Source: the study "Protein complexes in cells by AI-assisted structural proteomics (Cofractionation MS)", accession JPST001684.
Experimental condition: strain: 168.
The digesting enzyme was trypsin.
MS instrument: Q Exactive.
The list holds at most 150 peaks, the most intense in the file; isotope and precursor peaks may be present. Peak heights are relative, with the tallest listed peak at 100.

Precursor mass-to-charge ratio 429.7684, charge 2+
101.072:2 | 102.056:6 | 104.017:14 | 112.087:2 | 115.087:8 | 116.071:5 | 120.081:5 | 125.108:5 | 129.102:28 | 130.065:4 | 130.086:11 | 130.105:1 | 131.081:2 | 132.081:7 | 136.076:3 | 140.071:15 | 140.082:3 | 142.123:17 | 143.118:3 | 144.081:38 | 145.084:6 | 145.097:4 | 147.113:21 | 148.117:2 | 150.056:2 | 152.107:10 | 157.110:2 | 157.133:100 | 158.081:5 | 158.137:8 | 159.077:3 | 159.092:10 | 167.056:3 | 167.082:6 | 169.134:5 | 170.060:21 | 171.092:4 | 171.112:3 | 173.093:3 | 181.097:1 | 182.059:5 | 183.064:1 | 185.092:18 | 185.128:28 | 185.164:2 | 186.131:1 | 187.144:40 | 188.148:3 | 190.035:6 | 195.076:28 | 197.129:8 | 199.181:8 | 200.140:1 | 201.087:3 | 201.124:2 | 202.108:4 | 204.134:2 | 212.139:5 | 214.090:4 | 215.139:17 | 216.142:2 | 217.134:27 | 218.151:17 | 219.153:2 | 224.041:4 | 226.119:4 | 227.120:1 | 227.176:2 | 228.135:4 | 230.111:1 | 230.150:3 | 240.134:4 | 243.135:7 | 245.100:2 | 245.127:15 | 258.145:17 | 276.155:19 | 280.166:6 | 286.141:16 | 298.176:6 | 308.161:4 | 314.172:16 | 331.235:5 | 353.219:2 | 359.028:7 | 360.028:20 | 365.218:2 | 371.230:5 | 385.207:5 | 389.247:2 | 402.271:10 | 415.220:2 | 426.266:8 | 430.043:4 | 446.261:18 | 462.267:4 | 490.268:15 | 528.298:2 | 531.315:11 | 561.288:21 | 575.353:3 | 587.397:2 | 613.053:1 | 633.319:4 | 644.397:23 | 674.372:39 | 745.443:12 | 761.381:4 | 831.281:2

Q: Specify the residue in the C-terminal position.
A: It is lysine (K).

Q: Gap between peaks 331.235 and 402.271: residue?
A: With a residue mass of 71.037, alanine (A) matches the gap of 71.036.

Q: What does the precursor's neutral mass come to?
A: 857.522 Da, obtained as 2 × (m/z − 1.00728).

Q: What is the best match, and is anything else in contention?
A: LTLEAIAK 99%

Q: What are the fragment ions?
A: {"187.144": "a2", "129.102": "y1-H2O", "644.397": "y6", "147.113": "y1", "215.139": "b2", "218.151": "y2", "745.443": "y7", "531.315": "y5", "130.086": "y1-NH3", "402.271": "y4", "197.129": "b2-H2O", "102.056": "immonium E", "331.235": "y3", "188.148": "a2 iso1", "201.124": "y2-NH3", "216.142": "b2 iso1", "219.153": "y2 iso1", "148.117": "y1 iso1", "528.298": "b5", "130.105": "y1-H2O iso1", "200.140": "y2-H2O"}

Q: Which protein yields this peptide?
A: Trigger factor (tig, P80698), residues 361 to 368.